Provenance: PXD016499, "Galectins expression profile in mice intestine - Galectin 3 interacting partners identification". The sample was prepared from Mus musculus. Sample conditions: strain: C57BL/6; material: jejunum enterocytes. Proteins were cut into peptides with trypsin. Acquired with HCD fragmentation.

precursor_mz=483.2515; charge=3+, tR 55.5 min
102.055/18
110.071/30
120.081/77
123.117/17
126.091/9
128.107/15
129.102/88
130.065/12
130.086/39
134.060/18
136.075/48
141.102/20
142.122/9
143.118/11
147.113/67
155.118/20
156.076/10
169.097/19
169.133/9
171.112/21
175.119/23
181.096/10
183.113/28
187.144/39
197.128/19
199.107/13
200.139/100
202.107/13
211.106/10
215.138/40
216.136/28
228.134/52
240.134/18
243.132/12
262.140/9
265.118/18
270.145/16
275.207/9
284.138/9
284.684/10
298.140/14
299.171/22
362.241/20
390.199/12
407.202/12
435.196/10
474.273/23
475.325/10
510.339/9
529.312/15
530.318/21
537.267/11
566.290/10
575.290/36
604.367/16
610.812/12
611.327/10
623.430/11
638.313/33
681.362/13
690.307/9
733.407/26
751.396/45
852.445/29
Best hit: NLAPTW(+31.99)EELSKK (prob. 85%)
Molecular formula: C64H102N16O22; Calculated monoisotopic mass: 1446.7355 Da; Precursor mass error: -1.9 ppm; Matched intensity: 38%; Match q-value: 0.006; From protein: Thioredoxin domain-containing protein 5 (Txndc5, Q91W90); Taxon: Mus musculus; Measured neutral mass: 1446.733 Da; Order taken from the database: N1-L2, P4-W6
Explained peaks:
102.055: immonium E
129.102: y(1)-H2O
130.086: y(1)-NH3
147.113: y(1)
200.139: a(2)
211.106: b(2)-NH3
228.134: b(2)
270.145: int APT
275.207: y(2)
299.171: b(3)
362.241: y(3)
475.325: y(4)
566.290: y(9)-H2O^2
575.290: y(9)^2
604.367: y(5)
610.812: y(10)^2
733.407: y(6)